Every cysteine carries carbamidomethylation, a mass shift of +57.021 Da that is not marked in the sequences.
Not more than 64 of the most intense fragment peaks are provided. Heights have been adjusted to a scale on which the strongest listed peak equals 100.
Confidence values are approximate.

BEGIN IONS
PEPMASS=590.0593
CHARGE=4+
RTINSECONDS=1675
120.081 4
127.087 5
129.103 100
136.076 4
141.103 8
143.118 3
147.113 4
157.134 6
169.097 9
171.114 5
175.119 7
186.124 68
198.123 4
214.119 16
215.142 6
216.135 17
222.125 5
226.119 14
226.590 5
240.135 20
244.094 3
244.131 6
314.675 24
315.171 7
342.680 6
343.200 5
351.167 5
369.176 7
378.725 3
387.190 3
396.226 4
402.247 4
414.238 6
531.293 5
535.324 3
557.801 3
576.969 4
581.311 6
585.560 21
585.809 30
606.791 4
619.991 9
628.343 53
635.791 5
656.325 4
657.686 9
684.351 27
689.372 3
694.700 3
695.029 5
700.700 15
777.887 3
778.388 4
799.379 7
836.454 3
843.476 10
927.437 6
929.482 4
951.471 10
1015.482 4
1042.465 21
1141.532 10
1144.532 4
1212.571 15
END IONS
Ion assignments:
  175.12 y(1) +R
  402.25 y(3) +NI
  531.29 y(4) +E
  628.34 y(5) +P
  314.68 y(5)(2+)
  378.73 y(6)(2+) +K
  843.48 y(7) +S
  535.32 y(9)(2+) +LL
  929.48 y(15)(2+)
  619.99 y(15)(3+)
  657.69 y(16)(3+) +I
  700.70 y(17)(3+) +E
  557.80 y(18)(4+) +K
  387.19 b(3) +EKE
  240.14 b(2)-H2O
  369.18 b(3)-H2O
  635.79 b(10)-H2O(2+)
  585.56 prec-H2O(4+)
  585.81 prec-NH3(4+)
Peptide: EKEIEMQREDLLSKPENIR, probability 99%
PTMs: none
Matched intensity: 34%
Backbone bonds with an ion: 11 of 18
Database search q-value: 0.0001
Order taken from the database: E5-D10, N17-I18

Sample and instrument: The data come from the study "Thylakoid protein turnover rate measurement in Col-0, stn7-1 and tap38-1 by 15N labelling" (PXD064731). The biological source of the sample is Arabidopsis thaliana. Conditions of this sample: strain: Col-0; genotype: wild type; treatment: 15N metabolic labelling. The protease here was trypsin. Spectra were acquired by HCD fragmentation; the instrument was Orbitrap Exploris 240.